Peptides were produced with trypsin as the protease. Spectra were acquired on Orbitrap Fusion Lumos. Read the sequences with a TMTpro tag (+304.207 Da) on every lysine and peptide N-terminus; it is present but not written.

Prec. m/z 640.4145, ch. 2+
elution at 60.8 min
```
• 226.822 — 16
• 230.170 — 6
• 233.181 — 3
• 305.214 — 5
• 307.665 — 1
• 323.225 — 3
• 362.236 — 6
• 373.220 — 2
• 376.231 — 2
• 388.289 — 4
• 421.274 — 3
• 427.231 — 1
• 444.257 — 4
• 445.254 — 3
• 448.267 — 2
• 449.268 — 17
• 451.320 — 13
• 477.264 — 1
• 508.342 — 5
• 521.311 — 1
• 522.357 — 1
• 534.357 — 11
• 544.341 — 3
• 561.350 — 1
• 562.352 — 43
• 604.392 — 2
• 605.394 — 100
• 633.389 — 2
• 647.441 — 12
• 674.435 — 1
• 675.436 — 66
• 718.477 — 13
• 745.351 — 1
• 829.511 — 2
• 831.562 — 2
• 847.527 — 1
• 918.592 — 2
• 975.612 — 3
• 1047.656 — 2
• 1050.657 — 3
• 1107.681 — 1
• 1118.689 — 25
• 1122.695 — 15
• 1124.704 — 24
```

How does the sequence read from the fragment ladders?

The precursor, m/z 640.4145 with charge state 2+, has neutral mass 1278.814 Da.

Reading the y ions from the C-terminus, with water plus a proton (19.018) as the start:
y1 451.320: +432.302 = K(+304.21)
y2 508.342: +57.022 = G
y3 605.394: +97.052 = P
y4 718.477: +113.083 = L/I
y5 831.562: +113.085 = L/I
y6 918.592: +87.030 = S
Taking the last y ion from MH+ leaves 361.23 = G with the terminal +304.21

b-ion series, N-terminus onward, starting at 1.007 (a proton):
b1 362.236: +361.229 = G with the terminal +304.21
b2 449.268: +87.032 = S
b3 562.352: +113.084 = L/I
b4 675.436: +113.084 = L/I
b6 829.511: +154.075 = a gap that could be G + P
Remainder from the last b ion to MH+ minus water: 432.30 = K(+304.21)

The spectrum is assigned to GSLLPGK, calculated mass 1278.816 Da. Telling L from I takes more than these masses.

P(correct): 85%
Alternative assignments: GSILPGK - 10%
Matched peaks, assuming the first:
y1: 451.32
y2: 508.34
y3: 605.39
y4: 718.48
y5: 831.56
y6: 918.59
b1: 362.24
b2: 449.27
b3: 562.35
b4: 675.44
b6: 829.51
b3-H2O: 544.34
a2: 421.27
a3: 534.36
a4: 647.44
cleaved tag: 305.21